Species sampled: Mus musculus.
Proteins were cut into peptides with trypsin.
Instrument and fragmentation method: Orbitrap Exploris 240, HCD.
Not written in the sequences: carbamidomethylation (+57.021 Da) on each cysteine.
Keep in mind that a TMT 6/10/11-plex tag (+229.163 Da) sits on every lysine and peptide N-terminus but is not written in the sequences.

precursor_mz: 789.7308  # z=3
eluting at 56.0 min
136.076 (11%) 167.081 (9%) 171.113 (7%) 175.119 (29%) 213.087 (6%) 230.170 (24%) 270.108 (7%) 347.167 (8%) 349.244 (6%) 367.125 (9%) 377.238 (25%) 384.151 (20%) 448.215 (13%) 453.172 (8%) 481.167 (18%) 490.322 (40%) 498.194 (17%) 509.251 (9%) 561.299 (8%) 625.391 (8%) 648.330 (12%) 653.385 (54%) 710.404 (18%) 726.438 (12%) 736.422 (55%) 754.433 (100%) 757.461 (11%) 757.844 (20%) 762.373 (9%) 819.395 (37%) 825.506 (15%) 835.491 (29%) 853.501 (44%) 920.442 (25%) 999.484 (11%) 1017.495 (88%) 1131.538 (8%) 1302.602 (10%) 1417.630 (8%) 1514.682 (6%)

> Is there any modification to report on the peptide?
Yes, it bears deamidation on N7.

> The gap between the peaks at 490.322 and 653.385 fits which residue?
For a gap of 163.063, the match is tyrosine (Y), with residue mass 163.063.

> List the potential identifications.
FLYTVPN[Deamidated]GNNPTGNSLTGDR (strong)

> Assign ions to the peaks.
[(136.076, "imm(Y)"), (175.119, "y1"), (213.087, "internal PN[Deamidated]"), (230.170, "cleaved tag"), (270.108, "internal PN[Deamidated]G"), (347.167, "y3"), (349.244, "a1"), (377.238, "b1"), (384.151, "internal PN[Deamidated]GN"), (448.215, "y4"), (490.322, "b2"), (498.194, "internal PN[Deamidated]GNN"), (509.251, "y10++"), (561.299, "y5"), (625.391, "a3"), (648.330, "y6"), (653.385, "b3"), (726.438, "a4"), (736.422, "b4-H2O"), (754.433, "b4"), (757.844, "y15++"), (762.373, "y7"), (819.395, "y8"), (825.506, "a5"), (835.491, "b5-H2O"), (853.501, "b5"), (920.442, "y9"), (999.484, "y10-H2O"), (1017.495, "y10"), (1131.538, "y11"), (1302.602, "y13"), (1417.630, "y14"), (1514.682, "y15")]

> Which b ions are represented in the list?
b1, b2, b3, b4 and b5.

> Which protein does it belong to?
Kynurenine/alpha-aminoadipate aminotransferase, mitochondrial (Aadat, Q9WVM8), residues 193 to 212.

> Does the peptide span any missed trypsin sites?
Count: 0.